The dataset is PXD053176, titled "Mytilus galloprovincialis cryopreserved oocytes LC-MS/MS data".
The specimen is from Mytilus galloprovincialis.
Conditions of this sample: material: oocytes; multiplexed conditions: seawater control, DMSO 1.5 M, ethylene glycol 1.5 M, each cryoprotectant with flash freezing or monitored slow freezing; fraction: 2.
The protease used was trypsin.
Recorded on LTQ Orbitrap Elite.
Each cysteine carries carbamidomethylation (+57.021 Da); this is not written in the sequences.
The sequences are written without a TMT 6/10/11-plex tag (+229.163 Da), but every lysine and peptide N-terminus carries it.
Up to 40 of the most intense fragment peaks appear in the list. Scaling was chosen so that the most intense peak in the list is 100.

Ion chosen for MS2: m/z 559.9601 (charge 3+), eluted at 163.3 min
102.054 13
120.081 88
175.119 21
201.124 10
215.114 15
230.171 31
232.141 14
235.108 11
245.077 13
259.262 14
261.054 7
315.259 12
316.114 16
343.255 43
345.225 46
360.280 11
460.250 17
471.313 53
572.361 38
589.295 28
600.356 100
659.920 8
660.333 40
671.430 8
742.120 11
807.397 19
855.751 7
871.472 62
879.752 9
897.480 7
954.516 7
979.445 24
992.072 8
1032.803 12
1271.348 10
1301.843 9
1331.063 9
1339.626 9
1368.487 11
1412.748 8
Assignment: LQEVGDFAEDIGR (99%)
Modified residues: only the fixed ones
Intensity explained: 79%
From protein: Receptor expression-enhancing protein (MGAL_10B019678, A0A8B6C295)
Protein positions: 170-182
Neutral mass: 1676.858 Da
Fragment ions: 102.054 is E immonium | 120.081 is F immonium | 175.119 is y1 | 215.114 is y2-NH3 | 230.171 is tag ion | 232.141 is y2 | 245.077 is int. ED | 315.259 is a1 | 316.114 is int. AED | 343.255 is b1 | 345.225 is y3 | 460.250 is y4 | 471.313 is b2 | 572.361 is a3 | 589.295 is y5 | 600.356 is b3 | 660.333 is y6 | 807.397 is y7 | 871.472 is b6 | 979.445 is y9